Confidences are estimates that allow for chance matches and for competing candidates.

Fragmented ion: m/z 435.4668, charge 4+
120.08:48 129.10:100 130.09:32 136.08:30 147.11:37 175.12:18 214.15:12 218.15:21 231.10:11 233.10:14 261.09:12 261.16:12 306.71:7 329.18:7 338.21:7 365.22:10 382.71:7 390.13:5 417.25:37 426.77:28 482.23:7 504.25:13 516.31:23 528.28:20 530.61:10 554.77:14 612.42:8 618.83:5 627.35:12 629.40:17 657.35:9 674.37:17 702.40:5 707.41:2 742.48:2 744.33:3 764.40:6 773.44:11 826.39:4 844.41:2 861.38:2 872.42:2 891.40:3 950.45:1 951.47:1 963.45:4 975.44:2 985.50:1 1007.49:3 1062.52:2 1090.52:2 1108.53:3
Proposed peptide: MEELKTGGEHVYFAK
Match confidence: 99%
Molecular formula: C78H119N19O24S; Mass error: -0.9 ppm; Protein match: THO complex subunit 1 (Thoc1, Q8R3N6); Organism: Mus musculus; Observed mass: 1737.838 Da
Marked peaks: y1+ at 147.11, y2+ at 218.15, y3+ at 365.22, y4+ at 528.28, y5+ at 627.35, y6+ at 764.40, y6++ at 382.71, y9+ at 1007.49, y9++ at 504.25, y10++ at 554.77, y11++ at 618.83, b2+ at 261.09, b3+ at 390.13, b9+ at 975.44, y1-H2O+ at 129.10, y1-NH3+ at 130.09, y10-H2O+ at 1090.52, a2+ at 233.10, Imm-F at 120.08, Imm-Y at 136.08

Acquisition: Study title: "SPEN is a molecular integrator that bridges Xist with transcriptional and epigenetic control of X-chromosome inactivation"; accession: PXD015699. Material from Mus musculus was analysed. The sample: material: nuclear extract; extract: GFP-trap immunoprecipitate. Digested with trypsin. Mass spectrometer Q Exactive HF-X, fragmentation HCD.